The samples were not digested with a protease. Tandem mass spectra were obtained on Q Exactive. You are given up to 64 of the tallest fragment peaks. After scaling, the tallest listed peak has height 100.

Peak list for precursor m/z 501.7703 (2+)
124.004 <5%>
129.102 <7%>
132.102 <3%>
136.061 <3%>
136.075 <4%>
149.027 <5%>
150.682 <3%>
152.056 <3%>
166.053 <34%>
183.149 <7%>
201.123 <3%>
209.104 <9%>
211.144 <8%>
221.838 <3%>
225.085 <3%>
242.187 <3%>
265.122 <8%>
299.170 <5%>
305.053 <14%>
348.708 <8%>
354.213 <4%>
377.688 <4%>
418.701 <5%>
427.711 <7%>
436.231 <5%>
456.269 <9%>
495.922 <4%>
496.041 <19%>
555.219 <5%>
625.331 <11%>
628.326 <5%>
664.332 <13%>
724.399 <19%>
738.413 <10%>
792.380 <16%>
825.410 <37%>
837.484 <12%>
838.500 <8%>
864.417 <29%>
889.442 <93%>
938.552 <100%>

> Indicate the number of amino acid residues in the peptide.
9 amino acid residues.

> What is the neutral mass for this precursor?
It comes to 1001.526 Da, via (m/z − 1.00728) × 2.

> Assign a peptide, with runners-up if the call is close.
LPQKEAAVM[+15.9949]
ID confidence: firm

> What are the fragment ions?
m/z 166.053: y1
m/z 265.122: y2
m/z 664.332: y6
m/z 889.442: y8
m/z 211.144: b2
m/z 738.413: b7
m/z 837.484: b8
m/z 201.123: y2-CH4SO
m/z 183.149: a2
m/z 354.213: internal PQK
m/z 625.331: internal PQKEAA

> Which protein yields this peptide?
Protein Shroom1 (SHROOM1, Q2M3G4), residues 347 to 355.

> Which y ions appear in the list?
y1, y2, y6 and y8.

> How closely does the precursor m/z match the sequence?
The theoretical m/z is 501.7681, which gives an error of +4.5 ppm.

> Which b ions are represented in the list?
b2, b7 and b8.